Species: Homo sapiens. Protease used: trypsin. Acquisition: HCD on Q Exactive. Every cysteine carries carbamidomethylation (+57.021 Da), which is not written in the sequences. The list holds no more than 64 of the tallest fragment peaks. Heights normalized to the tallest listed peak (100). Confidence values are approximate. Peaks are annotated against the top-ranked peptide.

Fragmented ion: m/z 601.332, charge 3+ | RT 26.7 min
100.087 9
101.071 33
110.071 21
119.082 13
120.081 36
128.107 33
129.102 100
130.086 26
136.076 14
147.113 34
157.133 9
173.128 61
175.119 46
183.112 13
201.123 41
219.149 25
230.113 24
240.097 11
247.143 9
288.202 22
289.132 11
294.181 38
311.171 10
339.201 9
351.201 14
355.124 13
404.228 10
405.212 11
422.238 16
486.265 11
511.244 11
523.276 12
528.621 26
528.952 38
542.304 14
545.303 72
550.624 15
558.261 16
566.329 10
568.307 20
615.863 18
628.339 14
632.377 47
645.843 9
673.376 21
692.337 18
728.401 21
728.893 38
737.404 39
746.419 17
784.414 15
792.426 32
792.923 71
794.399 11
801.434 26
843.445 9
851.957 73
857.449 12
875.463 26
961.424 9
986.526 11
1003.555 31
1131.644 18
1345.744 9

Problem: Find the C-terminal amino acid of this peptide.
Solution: K, that is, lysine.

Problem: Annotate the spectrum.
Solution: y1 +K = 147.113, y2 +F = 294.181, y3 +Q = 422.238, y5 +PL = 632.377, y6 +N = 746.419, y7 +E = 875.463, y8 +K = 1003.555, y9 +K = 1131.644, y9 2+ = 566.329, y10 2+ +V = 615.863, y11 +D = 1345.744, y11 2+ = 673.376, y12 2+ +Q = 737.404, y13 2+ +Q = 801.434, y14 2+ +T = 851.957, y14 3+ = 568.307, b2 +VT = 201.123, y1-H2O = 129.102, y1-NH3 = 130.086, y3-H2O = 404.228, y3-NH3 = 405.212, y7-H2O = 857.449, y8-NH3 = 986.526, y12-H2O 2+ = 728.401, y12-NH3 2+ = 728.893, y13-H2O 2+ = 792.426, y13-NH3 2+ = 792.923, y14-NH3 2+ = 843.445, b2-H2O = 183.112, b3-H2O = 311.171, a2 = 173.128, int. TQ = 230.113, int. PLQ = 339.201, Q immonium = 101.071, F immonium = 120.081

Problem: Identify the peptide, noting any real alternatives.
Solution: VTQQDVKKENPLQFK
Confidence: 0.99